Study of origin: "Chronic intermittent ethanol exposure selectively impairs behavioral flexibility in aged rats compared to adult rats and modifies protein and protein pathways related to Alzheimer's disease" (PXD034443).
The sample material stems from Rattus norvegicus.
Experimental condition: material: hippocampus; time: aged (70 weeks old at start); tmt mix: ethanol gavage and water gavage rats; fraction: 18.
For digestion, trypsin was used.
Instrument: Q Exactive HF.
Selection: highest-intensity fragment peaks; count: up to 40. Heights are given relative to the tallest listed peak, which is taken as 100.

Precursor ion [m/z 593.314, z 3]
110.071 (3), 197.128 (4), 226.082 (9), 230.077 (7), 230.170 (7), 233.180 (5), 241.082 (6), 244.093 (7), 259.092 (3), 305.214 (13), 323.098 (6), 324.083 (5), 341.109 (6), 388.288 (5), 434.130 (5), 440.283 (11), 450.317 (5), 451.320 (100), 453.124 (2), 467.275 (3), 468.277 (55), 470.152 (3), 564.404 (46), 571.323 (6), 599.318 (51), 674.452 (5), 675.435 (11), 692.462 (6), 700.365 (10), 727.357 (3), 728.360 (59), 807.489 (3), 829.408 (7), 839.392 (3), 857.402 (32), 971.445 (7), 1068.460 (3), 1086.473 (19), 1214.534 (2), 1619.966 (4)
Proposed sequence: [+304.2071]-YMEENDQLK[+304.2071] (prob. 99%)
Modifications: a TMTpro tag on the N-terminus and a TMTpro tag on K9 | Elemental formula: C65[13C]14H126N14[15N]4O25S | Calculated mass: 1776.9213 Da | Cleavages seen: 8 of 8 | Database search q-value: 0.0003 | Organism: Rattus norvegicus | Observed mass: 1776.920 Da | Residues whose order the peaks leave open: none
What each peak is: y1 (451.320), y2 (564.404), y3 (692.462), y4 (807.489), b1 (468.277), b2 (599.318), b3 (728.360), b4 (857.402), b5 (971.445), b6 (1086.473), b7 (1214.534), y3-H2O (674.452), y3-NH3 (675.435), b4-H2O (839.392), b6-H2O (1068.460), a1 (440.283), a2 (571.323), a3 (700.365), a4 (829.408), EN-H2O internal (226.082), ND internal (230.077), EE-H2O internal (241.082), EN internal (244.093), EE internal (259.092), whole tag (305.214)